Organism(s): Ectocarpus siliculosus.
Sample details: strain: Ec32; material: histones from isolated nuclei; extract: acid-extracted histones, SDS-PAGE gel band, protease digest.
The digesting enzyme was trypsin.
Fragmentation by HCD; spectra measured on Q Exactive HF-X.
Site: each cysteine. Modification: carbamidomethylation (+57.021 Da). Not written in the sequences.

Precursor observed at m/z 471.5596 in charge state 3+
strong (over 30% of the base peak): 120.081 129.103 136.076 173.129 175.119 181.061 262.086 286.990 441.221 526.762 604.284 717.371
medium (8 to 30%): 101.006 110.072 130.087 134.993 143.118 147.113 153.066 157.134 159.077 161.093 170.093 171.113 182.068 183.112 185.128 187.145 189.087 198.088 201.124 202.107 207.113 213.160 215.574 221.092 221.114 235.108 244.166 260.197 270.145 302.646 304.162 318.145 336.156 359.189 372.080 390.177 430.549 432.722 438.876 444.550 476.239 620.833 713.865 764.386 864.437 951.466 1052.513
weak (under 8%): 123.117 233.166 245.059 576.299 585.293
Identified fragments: H immonium 110.072 | F immonium 120.081 | Y immonium 136.076 | internal TS-CO 161.093 | internal VT-CO 173.129 | y1 175.119 | internal VT-H2O 183.112 | internal TS 189.087 | b2-CH4SO 198.088 | internal VT 201.124 | internal SF-CO 207.113 | y3²⁺ 221.114 | internal SF 235.108 | b2-NH3 245.059 | b2 262.086 | y4²⁺ 302.646 | y2 304.162 | internal TSF-H2O 318.145 | internal TSF 336.156 | y5²⁺ 359.189 | y6²⁺ 432.722 | y3 441.221 | y7²⁺ 476.239 | y8²⁺ 526.762 | y9²⁺ 576.299 | y4 604.284 | y5 717.371 | y6 864.437 | y7 951.466 | y8 1052.513
Assignment: NM[Oxidation]VTSFIYHER (0.99)
Matched intensity: 56%